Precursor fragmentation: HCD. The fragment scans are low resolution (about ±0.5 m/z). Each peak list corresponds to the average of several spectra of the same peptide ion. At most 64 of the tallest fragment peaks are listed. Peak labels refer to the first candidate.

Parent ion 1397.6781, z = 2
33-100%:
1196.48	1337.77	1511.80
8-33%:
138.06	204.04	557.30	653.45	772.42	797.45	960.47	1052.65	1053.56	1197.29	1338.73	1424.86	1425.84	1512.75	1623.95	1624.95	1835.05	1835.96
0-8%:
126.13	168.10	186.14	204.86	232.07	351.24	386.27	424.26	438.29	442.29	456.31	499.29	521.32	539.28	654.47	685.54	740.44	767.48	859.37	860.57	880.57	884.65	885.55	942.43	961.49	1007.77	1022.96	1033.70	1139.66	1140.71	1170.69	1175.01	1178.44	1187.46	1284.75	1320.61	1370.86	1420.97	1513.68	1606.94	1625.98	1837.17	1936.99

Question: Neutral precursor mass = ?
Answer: Neutral mass = 2 × (m/z − 1.00728) = 2793.342 Da.

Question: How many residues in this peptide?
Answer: Peptide length = 31 residues.

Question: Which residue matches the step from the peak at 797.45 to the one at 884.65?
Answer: Measured gap 87.20 versus residue mass 87.03: a match to serine (S).

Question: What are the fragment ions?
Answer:
* 204.04 = a3
* 386.27 = b5-H2O
* 424.26 = y4-H2O
* 442.29 = y4
* 499.29 = y5
* 539.28 = y6-NH3
* 653.45 = y7
* 654.47 = y7 M+1
* 685.54 = b8
* 740.44 = y8
* 772.42 = b9
* 797.45 = y9
* 859.37 = b10
* 884.65 = y10
* 885.55 = y10 M+1
* 942.43 = b11-H2O
* 960.47 = b11
* 961.49 = b11 M+1
* 1052.65 = y12
* 1053.56 = y12 M+1
* 1139.66 = y13
* 1140.71 = y13 M+1
* 1170.69 = b13
* 1196.48 = y26++
* 1337.77 = y15
* 1338.73 = y15 M+1
* 1370.86 = b15
* 1424.86 = y16
* 1425.84 = y16 M+1
* 1511.80 = y17
* 1512.75 = y17 M+1
* 1606.94 = y18-H2O
* 1624.95 = y18
* 1625.98 = y18 M+1
* 1835.05 = y20
* 1835.96 = y20 M+1

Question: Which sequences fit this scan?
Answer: SSGGDPPSSSTPLISSPTSPASGSPGGPLGR
Estimated confidence: confident
Other contenders: none

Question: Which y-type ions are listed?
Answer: y4, y5, y7, y8, y9, y10, y12, y13, y15, y16, y17, y18, y20 and y26.

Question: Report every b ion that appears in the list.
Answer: b8, b9, b10, b11, b13 and b15.

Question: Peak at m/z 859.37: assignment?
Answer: Ion: b10. m/z: 859.37. Corresponds to the first 10 residues (SSGGDPPSSS), charge 1+.